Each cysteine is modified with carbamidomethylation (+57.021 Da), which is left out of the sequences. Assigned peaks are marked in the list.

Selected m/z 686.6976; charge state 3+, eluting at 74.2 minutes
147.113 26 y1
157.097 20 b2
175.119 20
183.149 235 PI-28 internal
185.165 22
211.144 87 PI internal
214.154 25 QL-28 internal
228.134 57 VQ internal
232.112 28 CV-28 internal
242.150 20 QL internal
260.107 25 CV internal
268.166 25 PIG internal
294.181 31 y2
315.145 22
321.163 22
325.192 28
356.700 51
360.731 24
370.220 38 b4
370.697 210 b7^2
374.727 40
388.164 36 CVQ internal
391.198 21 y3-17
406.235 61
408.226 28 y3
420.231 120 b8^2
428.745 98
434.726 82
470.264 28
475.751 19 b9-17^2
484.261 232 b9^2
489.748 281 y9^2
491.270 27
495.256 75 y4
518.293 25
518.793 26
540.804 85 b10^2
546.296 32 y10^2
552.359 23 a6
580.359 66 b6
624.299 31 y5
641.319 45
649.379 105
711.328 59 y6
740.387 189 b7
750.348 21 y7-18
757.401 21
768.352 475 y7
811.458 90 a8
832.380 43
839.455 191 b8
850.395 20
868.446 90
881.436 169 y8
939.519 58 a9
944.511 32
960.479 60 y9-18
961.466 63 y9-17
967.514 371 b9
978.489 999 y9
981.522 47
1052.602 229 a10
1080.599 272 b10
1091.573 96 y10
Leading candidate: VGGRPICVQLPIGSESNFK (99%)
Molecular formula: C90H148N26O27S
Theoretical neutral mass: 2057.0728 Da
Intensity explained: 84%
Bond coverage: 15 of 18
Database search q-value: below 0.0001
Source protein: Elongation factor G (fusA, A0A3G8M7C7)
Stretches of unproven order: V1-G2, G3-R4, P5-I6

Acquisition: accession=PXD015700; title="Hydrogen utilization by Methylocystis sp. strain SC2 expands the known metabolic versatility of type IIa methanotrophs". Organism(s): Methylocystis hydrogenophila. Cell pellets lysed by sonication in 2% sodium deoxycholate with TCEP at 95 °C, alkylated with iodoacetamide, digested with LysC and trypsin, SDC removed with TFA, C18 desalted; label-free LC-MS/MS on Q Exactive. Recorded for this sample: strain: SC2; material: cells. Proteins were subjected to digestion with trypsin. Which instrument? Q Exactive.